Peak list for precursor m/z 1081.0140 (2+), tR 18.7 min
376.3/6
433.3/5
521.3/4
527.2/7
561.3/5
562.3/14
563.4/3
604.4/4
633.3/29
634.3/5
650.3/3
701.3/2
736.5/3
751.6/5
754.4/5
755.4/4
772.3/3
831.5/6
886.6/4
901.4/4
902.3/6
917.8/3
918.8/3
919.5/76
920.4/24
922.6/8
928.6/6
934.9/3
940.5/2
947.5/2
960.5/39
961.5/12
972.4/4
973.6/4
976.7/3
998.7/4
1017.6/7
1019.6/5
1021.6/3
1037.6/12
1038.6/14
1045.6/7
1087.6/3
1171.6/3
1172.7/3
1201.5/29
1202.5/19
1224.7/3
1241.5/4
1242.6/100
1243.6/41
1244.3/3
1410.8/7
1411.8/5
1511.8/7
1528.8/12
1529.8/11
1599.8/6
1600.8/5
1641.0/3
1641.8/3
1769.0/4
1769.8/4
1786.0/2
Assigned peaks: b1 at 376.3, b2 at 433.3, y5 at 521.3, b3 at 562.3, b3 iso1 at 563.4, b4 at 633.3, b4 iso1 at 634.3, y6 at 650.3, b6 at 831.5, y9-18 at 901.4, y9-17 at 902.3, y9 at 919.5, y9 iso1 at 920.4, b7 at 960.5, b7 iso1 at 961.5, y10-18 at 972.4, y11 at 1087.6, b9 at 1171.6, b9 iso1 at 1172.7, y12 at 1201.5, y12 iso1 at 1202.5, b10-18 at 1224.7, b10 at 1242.6, b10 iso1 at 1243.6, b12 at 1410.8, b12 iso1 at 1411.8, b13 at 1511.8, y15 at 1528.8, y15 iso1 at 1529.8, y16 at 1599.8, y16 iso1 at 1600.8, b14 at 1641.0, b14 iso1 at 1641.8, b15 at 1769.0, b15 iso1 at 1769.8
Likeliest peptide: [iTRAQ8plex]-AGEAPTENPAPATEQSSAE [confident, 99%]
Monoisotopic mass: 2160.0125 Da
Matched intensity: 79%
Backbone bonds with an ion: 13 of 18
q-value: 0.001
Measured neutral mass: 2160.013 Da
Order taken from the database: P5-T6, P11-A12, S16-E19

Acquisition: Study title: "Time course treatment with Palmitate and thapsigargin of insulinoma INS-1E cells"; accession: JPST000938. Sample from Rattus rattus. Sample details: material: INS-1E insulinoma cells; strain: INS-1E. The digest was prepared with trypsin. Fragment spectra were generated by CID and measured on LTQ Orbitrap Velos. Fragments were measured at unit resolution, so match them within 0.5 m/z.